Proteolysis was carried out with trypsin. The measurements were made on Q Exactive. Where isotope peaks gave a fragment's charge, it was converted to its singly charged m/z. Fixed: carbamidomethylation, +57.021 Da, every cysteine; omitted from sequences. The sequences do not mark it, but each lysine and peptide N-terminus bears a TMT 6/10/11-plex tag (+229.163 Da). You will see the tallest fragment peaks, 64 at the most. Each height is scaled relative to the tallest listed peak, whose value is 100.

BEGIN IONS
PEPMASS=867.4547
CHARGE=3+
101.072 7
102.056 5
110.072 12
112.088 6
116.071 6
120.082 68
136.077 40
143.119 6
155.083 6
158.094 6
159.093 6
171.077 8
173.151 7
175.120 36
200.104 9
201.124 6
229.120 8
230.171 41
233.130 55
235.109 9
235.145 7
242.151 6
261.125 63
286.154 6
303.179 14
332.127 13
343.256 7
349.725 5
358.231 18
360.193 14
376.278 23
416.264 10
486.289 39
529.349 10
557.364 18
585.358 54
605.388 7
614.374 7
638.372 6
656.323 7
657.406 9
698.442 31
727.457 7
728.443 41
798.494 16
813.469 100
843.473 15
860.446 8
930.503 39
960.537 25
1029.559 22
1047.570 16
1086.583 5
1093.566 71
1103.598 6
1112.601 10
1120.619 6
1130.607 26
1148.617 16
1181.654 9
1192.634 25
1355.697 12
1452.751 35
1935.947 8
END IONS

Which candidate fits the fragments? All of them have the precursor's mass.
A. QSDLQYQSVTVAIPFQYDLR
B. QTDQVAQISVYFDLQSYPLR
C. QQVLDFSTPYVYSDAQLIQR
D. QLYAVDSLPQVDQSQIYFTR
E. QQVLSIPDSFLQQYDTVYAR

Select C (QQVLDFSTPYVYSDAQLIQR).

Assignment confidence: confident, 99%
Fragment assignments: imm(Q) 101.072 | imm(R-NH3) 112.088 | imm(F) 120.082 | imm(Y) 136.077 | y1-NH3 158.094 | y1 175.120 | internal AQ 200.104 | internal LD-CO 201.124 | internal LD 229.120 | cleaved tag 230.171 | internal PY-CO 233.130 | internal FS 235.109 | internal QL 242.151 | internal PY 261.125 | y2-NH3 286.154 | y2 303.179 | b1 358.231 | internal PYV 360.193 | y3 416.264 | b2 486.289 | y4 529.349 | a3 557.364 | b3 585.358 | y5 657.406 | b4 698.442 | y6 728.443 | b5 813.469 | y7 843.473 | y8 930.503 | b6 960.537 | b7-H2O 1029.559 | b7 1047.570 | y9 1093.566 | a8 1120.619 | b8-H2O 1130.607 | b8 1148.617 | y10 1192.634 | y11 1355.697 | y12 1452.751